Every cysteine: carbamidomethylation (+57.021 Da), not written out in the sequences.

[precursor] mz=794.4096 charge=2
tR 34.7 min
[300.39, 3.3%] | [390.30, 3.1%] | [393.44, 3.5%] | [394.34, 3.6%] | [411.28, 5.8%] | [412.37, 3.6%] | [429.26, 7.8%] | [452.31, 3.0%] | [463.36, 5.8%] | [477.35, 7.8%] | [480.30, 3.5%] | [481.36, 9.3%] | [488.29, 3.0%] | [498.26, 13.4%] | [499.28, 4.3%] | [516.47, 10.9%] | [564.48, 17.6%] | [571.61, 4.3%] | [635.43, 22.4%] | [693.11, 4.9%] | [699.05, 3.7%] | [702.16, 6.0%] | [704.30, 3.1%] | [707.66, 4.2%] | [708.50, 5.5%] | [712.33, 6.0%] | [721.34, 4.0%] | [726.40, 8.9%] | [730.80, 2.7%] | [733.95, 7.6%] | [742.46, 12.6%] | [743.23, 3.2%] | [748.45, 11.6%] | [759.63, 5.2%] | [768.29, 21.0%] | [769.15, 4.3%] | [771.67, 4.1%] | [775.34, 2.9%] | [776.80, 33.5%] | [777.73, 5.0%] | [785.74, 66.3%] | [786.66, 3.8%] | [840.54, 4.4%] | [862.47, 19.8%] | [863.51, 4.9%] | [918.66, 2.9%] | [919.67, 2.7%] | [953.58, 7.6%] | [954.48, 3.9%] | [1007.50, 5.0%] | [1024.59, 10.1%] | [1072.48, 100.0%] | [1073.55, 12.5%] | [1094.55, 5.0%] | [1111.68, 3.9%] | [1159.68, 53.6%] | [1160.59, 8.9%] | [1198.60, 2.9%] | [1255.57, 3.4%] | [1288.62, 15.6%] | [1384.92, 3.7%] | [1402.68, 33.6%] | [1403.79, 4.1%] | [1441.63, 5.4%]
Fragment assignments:
  390.30 y3
  477.35 y4
  564.48 y5
  635.43 y6
  748.45 y7
  862.47 y8
  1072.48 y10
  1159.68 y11
  1288.62 y12
  1402.68 y13
  429.26 b4
  516.47 b5
  726.40 b7
  840.54 b8
  953.58 b9
  1024.59 b10
  1111.68 b11
  1198.60 b12
  1255.57 b13
  1441.63 b14
  411.28 b4-H2O
  498.26 b5-H2O
  708.50 b7-H2O
  1007.50 b10-NH3
  1094.55 b11-NH3
  785.74 p-H2O++
  863.51 y8 13C
  954.48 b9 13C
  1073.55 y10 13C
  1160.59 y11 13C
  1403.79 y13 13C
Candidates, best first:
- GKNQ(deam)SPINLASSGWK	fairly confident
- GKN(deam)QSPINLASSGWK	doubtful
Same sequence; the site is what is uncertain.
Modifications: deamidation on Q4; Molecular formula: C69H110N20O23; Theoretical neutral mass: 1586.8053 Da; Error: -0.4 ppm; Share of listed intensity explained: 71%; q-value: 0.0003

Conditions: organism=Verticillium longisporum. Sample conditions: strain: Vl43; material: culture supernatant (exoproteome); medium: simulated xylem medium; time: 4 days in test medium after 4 days pre-culture. Protein cleavage by trypsin. Data were collected with CID fragmentation on LTQ Orbitrap Velos. Fragments were measured at unit resolution, so match them within 0.5 m/z.